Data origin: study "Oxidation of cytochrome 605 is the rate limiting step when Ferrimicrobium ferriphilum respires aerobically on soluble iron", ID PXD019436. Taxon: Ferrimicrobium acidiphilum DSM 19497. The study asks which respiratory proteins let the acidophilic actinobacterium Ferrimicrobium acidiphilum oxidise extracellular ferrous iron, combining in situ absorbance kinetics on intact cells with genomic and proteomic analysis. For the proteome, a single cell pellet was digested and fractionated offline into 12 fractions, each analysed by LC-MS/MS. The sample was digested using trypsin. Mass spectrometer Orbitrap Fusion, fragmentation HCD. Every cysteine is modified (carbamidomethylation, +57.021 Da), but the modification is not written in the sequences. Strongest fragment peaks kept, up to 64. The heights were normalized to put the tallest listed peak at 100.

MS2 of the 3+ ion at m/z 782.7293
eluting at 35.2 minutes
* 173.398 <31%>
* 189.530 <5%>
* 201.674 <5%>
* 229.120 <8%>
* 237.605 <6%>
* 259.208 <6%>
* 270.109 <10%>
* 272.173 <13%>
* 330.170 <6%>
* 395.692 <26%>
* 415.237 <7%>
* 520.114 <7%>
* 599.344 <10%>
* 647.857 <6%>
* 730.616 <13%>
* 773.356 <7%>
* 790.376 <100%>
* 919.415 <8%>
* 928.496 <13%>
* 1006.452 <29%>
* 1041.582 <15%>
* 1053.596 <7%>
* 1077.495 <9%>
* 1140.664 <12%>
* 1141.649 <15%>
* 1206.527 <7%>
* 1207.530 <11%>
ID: LDTIVKEELVEASQ(deam)PYEQ(deam)PR
Certainty: 0.99
Calculated monoisotopic mass: 2345.1638 Da; Precursor mass error: +1.0 ppm; Matched intensity: 65%; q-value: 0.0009; Protein: DNA topoisomerase (ATP-hydrolyzing) (gyrA, A0A0D8FTI6); Organism: Ferrimicrobium acidiphilum; Order not fixed by the main ion series: L1-D2, I4-E8, P15-Q18, P19-R20
Peaks accounted for:
  790.376 y6
  1006.452 y8
  395.692 y6(2+)
  1041.582 b9
  928.496 b8
  272.173 y2
  1140.664 b10
  1077.495 y9
  229.120 b2
  919.415 y7
  773.356 y6-NH3
  1206.527 y10
  330.170 b3